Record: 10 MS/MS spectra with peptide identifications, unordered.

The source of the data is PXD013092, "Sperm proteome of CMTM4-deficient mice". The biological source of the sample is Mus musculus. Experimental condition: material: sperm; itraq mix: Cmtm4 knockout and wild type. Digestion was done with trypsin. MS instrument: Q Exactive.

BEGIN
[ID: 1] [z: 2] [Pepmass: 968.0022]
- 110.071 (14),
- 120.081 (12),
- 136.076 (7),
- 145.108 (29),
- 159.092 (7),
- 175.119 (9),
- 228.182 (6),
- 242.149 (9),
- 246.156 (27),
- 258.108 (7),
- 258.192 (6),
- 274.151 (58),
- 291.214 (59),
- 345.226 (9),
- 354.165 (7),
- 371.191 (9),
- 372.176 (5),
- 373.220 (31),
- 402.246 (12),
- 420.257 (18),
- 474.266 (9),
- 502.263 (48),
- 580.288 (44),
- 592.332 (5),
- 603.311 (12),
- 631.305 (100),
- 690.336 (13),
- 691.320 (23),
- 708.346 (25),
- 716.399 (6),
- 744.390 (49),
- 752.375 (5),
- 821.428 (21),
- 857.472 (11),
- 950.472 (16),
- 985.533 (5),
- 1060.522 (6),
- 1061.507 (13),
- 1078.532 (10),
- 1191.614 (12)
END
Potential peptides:
  [iTRAQ4plex]-EVEELLQEIQC[Carbamidomethyl]EK[iTRAQ4plex] (confidence 0.99)
Peak identities:
  145.108 whole tag
  242.149 internal LQ
  246.156 a1
  258.108 internal QE
  274.151 b1
  291.214 y1
  345.226 a2
  354.165 internal EEL-H2O
  371.191 internal LQE
  372.176 internal EEL
  373.220 b2
  402.246 y2-H2O
  420.257 y2
  474.266 a3
  502.263 b3
  580.288 y3
  603.311 a4
  631.305 b4
  690.336 y4-H2O
  691.320 y4-NH3
  708.346 y4
  716.399 a5
  744.390 b5
  821.428 y5
  857.472 b6
  950.472 y6
  985.533 b7
  1060.522 y7-H2O
  1061.507 y7-NH3
  1078.532 y7
  1191.614 y8

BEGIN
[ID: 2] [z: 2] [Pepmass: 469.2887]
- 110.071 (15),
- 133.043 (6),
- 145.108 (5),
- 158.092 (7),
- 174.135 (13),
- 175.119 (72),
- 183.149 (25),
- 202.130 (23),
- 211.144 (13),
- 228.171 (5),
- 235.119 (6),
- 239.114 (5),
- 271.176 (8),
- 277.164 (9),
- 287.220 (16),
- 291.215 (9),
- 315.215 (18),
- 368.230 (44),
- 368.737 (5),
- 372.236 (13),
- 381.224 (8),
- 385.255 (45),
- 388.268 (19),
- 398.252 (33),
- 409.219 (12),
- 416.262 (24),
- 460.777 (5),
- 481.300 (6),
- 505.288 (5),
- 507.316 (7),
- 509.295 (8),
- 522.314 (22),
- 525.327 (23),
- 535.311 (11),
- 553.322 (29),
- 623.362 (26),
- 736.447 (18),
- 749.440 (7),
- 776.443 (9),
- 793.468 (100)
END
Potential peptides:
  [iTRAQ4plex]-GLTHPIR (confidence 0.99)
Peak identities:
  110.071 immonium H
  145.108 whole tag
  158.092 y1-NH3
  174.135 a1
  175.119 y1
  183.149 internal PI-CO
  202.130 b1
  211.144 internal PI
  235.119 internal HP
  239.114 internal TH
  271.176 y2-NH3
  277.164 b4++
  287.220 a2
  315.215 b2
  368.230 y3-NH3
  385.255 y3
  388.268 a3
  398.252 b3-H2O
  416.262 b3
  460.777 p-NH3++
  505.288 y4-NH3
  522.314 y4
  525.327 a4
  535.311 b4-H2O
  553.322 b4
  623.362 y5
  736.447 y6

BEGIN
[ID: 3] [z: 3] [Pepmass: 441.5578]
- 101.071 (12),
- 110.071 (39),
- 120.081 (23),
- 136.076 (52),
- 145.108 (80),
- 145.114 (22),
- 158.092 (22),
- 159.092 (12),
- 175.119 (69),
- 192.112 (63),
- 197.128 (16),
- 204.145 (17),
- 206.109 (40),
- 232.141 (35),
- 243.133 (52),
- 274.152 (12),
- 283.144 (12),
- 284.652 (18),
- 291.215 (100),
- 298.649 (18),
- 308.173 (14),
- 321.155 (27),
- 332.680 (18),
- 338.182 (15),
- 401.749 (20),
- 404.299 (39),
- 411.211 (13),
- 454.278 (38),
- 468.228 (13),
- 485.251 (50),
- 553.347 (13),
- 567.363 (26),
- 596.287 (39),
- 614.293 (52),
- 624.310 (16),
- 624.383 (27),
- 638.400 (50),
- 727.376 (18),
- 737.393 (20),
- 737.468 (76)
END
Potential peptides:
  [iTRAQ4plex]-EHGQIEFYR (confidence 0.99)
Peak identities:
  101.071 immonium Q
  110.071 immonium H
  120.081 immonium F
  136.076 immonium Y
  145.108 whole tag
  158.092 y1-NH3
  175.119 y1
  206.109 b2++
  243.133 internal IE
  274.152 b1
  298.649 b4++
  321.155 y2-NH3
  338.182 y2
  411.211 b2
  468.228 b3
  485.251 y3
  596.287 b4
  614.293 y4
  727.376 y5

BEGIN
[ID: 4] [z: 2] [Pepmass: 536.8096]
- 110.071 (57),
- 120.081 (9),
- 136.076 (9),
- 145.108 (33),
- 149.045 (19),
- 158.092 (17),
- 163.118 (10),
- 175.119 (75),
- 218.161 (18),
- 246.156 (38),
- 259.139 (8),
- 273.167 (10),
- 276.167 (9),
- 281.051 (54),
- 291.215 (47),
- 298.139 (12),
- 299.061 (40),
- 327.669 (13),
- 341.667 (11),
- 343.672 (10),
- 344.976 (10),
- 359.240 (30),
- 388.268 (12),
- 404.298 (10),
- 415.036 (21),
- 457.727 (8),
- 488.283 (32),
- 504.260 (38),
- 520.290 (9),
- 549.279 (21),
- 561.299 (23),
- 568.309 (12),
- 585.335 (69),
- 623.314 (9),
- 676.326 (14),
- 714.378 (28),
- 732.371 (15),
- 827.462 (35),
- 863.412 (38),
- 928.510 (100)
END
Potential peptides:
  [iTRAQ4plex]-TIEPEALR (confidence 0.99)
Peak identities:
  145.108 whole tag
  158.092 y1-NH3
  175.119 y1
  218.161 a1
  246.156 b1
  298.139 internal PEA
  359.240 b2
  488.283 b3
  568.309 y5-NH3
  585.335 b4
  714.378 b5
  827.462 y7

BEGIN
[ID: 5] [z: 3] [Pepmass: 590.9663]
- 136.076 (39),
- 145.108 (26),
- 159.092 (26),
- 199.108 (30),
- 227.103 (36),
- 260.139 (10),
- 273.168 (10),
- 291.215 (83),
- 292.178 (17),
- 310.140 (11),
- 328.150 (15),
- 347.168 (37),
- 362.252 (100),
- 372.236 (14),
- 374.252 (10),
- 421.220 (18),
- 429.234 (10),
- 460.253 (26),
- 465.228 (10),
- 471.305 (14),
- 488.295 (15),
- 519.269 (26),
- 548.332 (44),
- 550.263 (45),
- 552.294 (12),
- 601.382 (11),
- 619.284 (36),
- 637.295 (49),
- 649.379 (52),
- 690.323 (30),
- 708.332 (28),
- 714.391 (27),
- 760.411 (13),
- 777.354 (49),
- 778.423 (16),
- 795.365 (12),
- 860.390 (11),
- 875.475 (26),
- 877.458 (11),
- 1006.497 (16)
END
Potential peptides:
  [iTRAQ4plex]-FEESASTPETWAK[iTRAQ4plex] (confidence 0.99)
Peak identities:
  145.108 whole tag
  159.092 immonium W
  199.108 internal TP
  227.103 internal PE
  291.215 y1
  292.178 b1
  310.140 internal TPE-H2O
  328.150 internal TPE
  362.252 y2
  421.220 b2
  429.234 y6-H2O++
  548.332 y3
  550.263 b3
  619.284 b4-H2O
  637.295 b4
  649.379 y4
  690.323 b5-H2O
  708.332 b5
  760.411 y5-H2O
  777.354 b6-H2O
  778.423 y5
  795.365 b6
  875.475 y6

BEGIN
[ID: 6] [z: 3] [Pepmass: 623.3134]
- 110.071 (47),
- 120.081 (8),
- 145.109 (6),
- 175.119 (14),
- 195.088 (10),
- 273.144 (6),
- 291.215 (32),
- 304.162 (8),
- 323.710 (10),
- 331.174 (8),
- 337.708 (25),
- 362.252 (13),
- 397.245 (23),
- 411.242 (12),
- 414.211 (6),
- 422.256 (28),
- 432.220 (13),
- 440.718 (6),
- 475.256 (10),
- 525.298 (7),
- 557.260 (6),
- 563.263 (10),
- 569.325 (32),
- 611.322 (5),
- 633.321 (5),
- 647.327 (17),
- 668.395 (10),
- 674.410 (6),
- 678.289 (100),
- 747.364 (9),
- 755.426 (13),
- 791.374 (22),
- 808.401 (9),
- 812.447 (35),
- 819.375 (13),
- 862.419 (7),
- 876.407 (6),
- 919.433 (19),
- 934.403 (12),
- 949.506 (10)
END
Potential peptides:
  [iTRAQ4plex]-GETMDLQHGSVFMK[iTRAQ4plex] (confidence 0.99)
Peak identities:
  110.071 immonium H
  120.081 immonium F
  145.109 whole tag
  195.088 internal HG
  291.215 y1
  331.174 b2
  414.211 b3-H2O
  422.256 y2
  432.220 b3
  475.256 y7++
  557.260 b9++
  563.263 b4
  569.325 y3
  668.395 y4
  678.289 b5
  755.426 y5
  791.374 b6
  812.447 y6
  919.433 b7
  949.506 y7

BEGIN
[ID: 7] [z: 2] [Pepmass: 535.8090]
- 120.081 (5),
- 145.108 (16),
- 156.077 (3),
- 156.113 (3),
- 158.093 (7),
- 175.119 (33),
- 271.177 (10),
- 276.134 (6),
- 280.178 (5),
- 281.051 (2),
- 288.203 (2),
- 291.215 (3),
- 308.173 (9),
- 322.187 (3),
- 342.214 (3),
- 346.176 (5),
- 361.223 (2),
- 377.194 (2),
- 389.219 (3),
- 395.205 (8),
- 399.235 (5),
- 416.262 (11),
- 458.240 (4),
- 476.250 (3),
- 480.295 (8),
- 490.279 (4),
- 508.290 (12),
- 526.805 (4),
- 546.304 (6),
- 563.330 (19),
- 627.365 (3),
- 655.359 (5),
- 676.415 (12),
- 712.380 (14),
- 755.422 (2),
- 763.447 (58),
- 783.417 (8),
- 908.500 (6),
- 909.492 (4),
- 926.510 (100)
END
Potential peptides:
  [iTRAQ4plex]-YSLFGALR (confidence 0.99)
Peak identities:
  120.081 immonium F
  145.108 whole tag
  158.093 y1-NH3
  175.119 y1
  271.177 y2-NH3
  276.134 internal FGA
  280.178 a1
  288.203 y2
  308.173 b1
  342.214 y3-NH3
  377.194 b2-H2O
  389.219 internal LFGA
  395.205 b2
  399.235 y4-NH3
  416.262 y4
  480.295 a3
  490.279 b3-H2O
  508.290 b3
  526.805 p-H2O++
  546.304 y5-NH3
  563.330 y5
  627.365 a4
  655.359 b4
  676.415 y6
  712.380 b5
  755.422 a6
  763.447 y7
  783.417 b6

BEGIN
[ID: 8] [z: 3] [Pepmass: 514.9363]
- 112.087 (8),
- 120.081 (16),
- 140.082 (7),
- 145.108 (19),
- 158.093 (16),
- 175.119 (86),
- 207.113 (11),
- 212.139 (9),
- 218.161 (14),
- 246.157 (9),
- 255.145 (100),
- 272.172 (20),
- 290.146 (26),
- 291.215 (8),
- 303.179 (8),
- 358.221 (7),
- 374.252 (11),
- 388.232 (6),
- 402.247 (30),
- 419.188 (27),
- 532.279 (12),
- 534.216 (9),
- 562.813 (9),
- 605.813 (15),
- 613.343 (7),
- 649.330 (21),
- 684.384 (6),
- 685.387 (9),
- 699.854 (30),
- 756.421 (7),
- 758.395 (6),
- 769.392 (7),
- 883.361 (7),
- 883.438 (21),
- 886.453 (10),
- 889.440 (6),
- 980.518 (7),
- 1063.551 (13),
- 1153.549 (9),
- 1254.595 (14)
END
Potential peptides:
  [iTRAQ4plex]-TSFGSLK[iTRAQ4plex]DEDR (confidence 0.99)
Peak identities:
  112.087 immonium R-NH3
  120.081 immonium F
  145.108 whole tag
  158.093 y1-NH3
  175.119 y1
  218.161 a1
  246.157 b1
  290.146 y2
  388.232 internal K[iTRAQ4plex]D
  419.188 y3
  532.279 y8++
  534.216 y4
  562.813 b8++
  605.813 y9++
  649.330 y10++
  1063.551 y8

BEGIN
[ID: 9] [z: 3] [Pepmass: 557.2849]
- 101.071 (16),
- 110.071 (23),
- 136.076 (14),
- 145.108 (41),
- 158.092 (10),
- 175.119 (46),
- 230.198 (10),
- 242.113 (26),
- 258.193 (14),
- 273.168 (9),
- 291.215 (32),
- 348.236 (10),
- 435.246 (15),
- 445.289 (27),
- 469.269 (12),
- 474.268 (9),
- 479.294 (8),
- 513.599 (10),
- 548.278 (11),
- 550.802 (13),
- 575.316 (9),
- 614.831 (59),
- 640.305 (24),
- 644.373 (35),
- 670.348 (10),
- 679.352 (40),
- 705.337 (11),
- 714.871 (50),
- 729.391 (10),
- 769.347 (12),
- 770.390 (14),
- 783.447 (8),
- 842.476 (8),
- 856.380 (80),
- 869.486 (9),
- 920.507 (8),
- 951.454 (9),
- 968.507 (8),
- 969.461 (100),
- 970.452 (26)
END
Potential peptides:
  [Acetyl]-AQAEGAYHRPLATSR (confidence 0.99)
Peak identities:
  101.071 immonium Q
  110.071 immonium H
  136.076 immonium Y
  158.092 y1-NH3
  175.119 y1
  242.113 b2
  469.269 y8++
  550.802 y9++
  614.831 y11++
  644.373 y6
  670.348 y12-H2O++
  679.352 y12++
  714.871 y13++
  770.390 y14-NH3++
  783.447 y7-NH3
  920.507 y8-NH3

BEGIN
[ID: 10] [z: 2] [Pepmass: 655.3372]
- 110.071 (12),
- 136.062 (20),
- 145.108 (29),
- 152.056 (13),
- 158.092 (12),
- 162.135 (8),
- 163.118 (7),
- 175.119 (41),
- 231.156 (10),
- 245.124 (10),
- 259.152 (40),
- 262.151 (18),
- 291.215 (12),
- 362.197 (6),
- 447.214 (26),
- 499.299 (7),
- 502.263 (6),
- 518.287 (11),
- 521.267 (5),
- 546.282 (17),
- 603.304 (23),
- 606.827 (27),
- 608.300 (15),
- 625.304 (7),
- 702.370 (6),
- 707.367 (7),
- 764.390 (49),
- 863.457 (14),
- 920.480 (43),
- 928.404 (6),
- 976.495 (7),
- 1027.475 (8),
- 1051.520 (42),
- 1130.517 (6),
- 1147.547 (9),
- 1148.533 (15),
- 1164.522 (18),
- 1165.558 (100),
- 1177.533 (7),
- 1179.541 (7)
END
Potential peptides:
  [iTRAQ4plex]-NMGVGVSSTASR (confidence 0.99)
Peak identities:
  145.108 whole tag
  158.092 y1-NH3
  175.119 y1
  231.156 a1
  245.124 y2-NH3
  259.152 b1
  262.151 y2
  362.197 a2
  447.214 b3
  518.287 a4
  521.267 y5
  546.282 b4
  603.304 b5
  608.300 y6
  702.370 b6
  707.367 y7
  764.390 y8
  863.457 y9
  920.480 y10
  1051.520 y11